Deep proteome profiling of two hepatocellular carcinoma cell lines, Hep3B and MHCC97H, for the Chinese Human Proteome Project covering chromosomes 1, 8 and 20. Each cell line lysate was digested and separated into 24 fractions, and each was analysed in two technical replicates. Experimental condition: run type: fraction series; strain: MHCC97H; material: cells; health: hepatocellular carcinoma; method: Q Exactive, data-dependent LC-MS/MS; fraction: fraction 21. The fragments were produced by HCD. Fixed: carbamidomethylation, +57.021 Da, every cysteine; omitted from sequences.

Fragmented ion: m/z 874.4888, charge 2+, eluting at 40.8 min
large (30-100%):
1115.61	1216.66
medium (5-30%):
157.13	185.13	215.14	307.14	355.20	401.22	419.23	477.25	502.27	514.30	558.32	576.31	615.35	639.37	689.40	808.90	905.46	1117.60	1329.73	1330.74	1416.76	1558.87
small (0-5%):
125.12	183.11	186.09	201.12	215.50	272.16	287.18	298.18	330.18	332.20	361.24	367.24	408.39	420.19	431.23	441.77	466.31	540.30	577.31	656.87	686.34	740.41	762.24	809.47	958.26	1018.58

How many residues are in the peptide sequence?
Residue count: 16.

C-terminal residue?
It is lysine (K).

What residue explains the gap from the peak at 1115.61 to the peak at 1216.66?
The gap amounts to 101.05; the matching residue is threonine (T) at residue mass 101.05.

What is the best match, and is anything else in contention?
{"ALFSITPLSELVGLCK": "99%"}

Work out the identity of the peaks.
y2 +CK 307.14
y4 +GL 477.25
y5 +V 576.31
y6 +L 689.40
y8 +SE 905.46
y9 +L 1018.58
y10 +P 1115.61
y10(2+) 558.32
y11 +T 1216.66
y12 +I 1329.73
y13 +S 1416.76
b2 +AL 185.13
b3 +F 332.20
b4 +S 419.23
y12-NH3(2+) 656.87
b4-H2O 401.22
b5-H2O 514.30
b6-H2O 615.35
a2 157.13
int(SI-H2O) 183.11
int(SI) 201.12
int(IT) 215.14
int(PLSEL) 540.30
int(PLSELV) 639.37

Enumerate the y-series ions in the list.
y2, y4, y5, y6, y8, y9, y10, y11, y12 and y13.

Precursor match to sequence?
Calculated m/z: 874.4868; error: +2.3 ppm.